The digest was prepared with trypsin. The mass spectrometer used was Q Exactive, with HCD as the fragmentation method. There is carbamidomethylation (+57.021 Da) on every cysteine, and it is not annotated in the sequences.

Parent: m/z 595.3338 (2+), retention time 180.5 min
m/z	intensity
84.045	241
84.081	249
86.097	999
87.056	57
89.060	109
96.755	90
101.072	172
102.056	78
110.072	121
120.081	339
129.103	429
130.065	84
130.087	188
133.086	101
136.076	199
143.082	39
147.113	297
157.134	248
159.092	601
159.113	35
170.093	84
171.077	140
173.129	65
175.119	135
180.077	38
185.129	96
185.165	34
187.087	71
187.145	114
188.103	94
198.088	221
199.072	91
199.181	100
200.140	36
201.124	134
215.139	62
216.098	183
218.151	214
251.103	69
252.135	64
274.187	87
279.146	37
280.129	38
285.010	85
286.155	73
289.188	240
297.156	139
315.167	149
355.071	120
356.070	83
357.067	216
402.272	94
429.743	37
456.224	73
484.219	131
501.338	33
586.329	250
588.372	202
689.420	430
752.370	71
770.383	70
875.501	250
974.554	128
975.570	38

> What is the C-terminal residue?
Lysine, i.e. K.

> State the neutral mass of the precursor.
A neutral mass of 1188.653 Da follows from (m/z − 1.00728) × 2.

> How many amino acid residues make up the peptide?
It contains 11 residues.

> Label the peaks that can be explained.
y1 +K at 147.113, y2 +A at 218.151, y3 +A at 289.188, y4 +I at 402.272, y5 +V at 501.338, y6 +S at 588.372, y7 +T at 689.420, y8 +W at 875.501, b2 +QS at 216.098, b3 +V at 315.167, y1-H2O at 129.103, y1-NH3 at 130.087, y2-H2O at 200.140, y2-NH3 at 201.124, y8-NH3++ at 429.743, b2-H2O at 198.088, b2-NH3 at 199.072, b3-H2O at 297.156, b4-NH3 at 484.219, b7-H2O at 770.383, a1 at 101.072, a2 at 188.103, precursor-H2O++ at 586.329, internal AA at 143.082, internal IA-CO at 157.134, internal IA at 185.129, internal VW at 286.155, imm Q-NH3 at 84.045, imm K-NH3 at 84.081, imm L/I at 86.097, imm W at 159.092

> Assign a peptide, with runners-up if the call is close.
#1 QSVWTSVIAAK	99%

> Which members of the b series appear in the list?
b2 and b3.